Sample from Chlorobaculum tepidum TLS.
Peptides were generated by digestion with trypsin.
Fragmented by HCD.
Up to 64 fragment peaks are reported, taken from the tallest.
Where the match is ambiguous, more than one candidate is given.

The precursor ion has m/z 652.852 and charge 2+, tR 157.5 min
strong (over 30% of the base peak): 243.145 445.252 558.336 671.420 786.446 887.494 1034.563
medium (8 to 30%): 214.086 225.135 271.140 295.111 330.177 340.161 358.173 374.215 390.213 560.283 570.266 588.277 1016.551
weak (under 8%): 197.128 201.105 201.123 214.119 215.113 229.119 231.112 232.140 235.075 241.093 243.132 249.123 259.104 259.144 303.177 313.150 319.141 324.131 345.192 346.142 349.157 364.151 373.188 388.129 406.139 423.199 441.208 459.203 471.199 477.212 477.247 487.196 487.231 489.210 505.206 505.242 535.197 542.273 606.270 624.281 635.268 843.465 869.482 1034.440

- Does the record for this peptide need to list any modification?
  No, none to report.

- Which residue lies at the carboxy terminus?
  Residue: arginine (R).

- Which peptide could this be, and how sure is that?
  GGGVFTDILAAAGR
Est. probability: 0.99

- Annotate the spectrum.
  232.140,y2
303.177,y3
374.215,y4
445.252,y5
558.336,y6
671.420,y7
786.446,y8
887.494,y9
1034.563,y10
271.140,b4
215.113,y2-NH3
869.482,y9-H2O
1016.551,y10-H2O
243.145,a4
201.123,internal DI-CO
214.119,internal GGV
229.119,internal DI
231.112,internal FT-H2O
249.123,internal FT
346.142,internal FTD-H2O
364.151,internal FTD

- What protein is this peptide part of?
  Bacteriochlorophyll c-binding protein (csmA, P0A314), residues 3 to 16.

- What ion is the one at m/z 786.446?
  What appears at m/z 786.446 is y8, namely the last 8 residues (DILAAAGR), charge 1+.